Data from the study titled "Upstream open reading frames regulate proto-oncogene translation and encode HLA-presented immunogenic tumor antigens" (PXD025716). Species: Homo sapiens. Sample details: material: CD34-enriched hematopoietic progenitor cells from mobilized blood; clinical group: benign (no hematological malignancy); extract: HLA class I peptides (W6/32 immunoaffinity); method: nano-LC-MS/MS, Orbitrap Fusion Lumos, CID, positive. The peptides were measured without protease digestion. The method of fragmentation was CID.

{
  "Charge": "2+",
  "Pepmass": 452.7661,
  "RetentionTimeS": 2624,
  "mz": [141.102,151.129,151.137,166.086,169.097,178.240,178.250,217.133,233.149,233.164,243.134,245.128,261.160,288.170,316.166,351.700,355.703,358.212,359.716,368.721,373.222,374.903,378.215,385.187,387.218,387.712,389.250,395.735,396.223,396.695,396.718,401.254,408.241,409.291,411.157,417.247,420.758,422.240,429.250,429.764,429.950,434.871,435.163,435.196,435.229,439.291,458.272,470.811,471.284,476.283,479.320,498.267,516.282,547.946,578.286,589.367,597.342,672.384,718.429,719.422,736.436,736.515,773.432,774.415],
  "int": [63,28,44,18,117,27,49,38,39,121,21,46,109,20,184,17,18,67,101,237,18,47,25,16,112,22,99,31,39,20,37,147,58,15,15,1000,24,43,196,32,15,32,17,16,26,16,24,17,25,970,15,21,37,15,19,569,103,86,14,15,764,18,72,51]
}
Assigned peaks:
233.149: y(2)
389.250: y(3)
476.283: y(4)
589.367: y(5)
736.436: y(6)
368.721: y(6)^2+
417.247: y(7)^2+
169.097: b(2)
316.166: b(3)
429.250: b(4)
516.282: b(5)
672.384: b(6)
773.432: b(7)
387.218: b(7)^2+
458.272: y(4)-H2O
718.429: y(6)-H2O
359.716: y(6)-H2O^2+
408.241: y(7)-H2O^2+
498.267: b(5)-H2O
378.215: b(7)-H2O^2+
141.102: a(2)
288.170: a(3)
401.254: a(4)
217.133: internal PF-CO
233.164: internal FL-CO
245.128: internal PF
261.160: internal FL
358.212: internal PFL
Proposed sequence: APFLSRTL
P(correct): 0.99
Mods: none
Formula: C42H69N11O11
Monoisotopic mass: 903.5178 Da
Backbone bonds with an ion: 7 of 7
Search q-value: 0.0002
Observed mass: 903.518 Da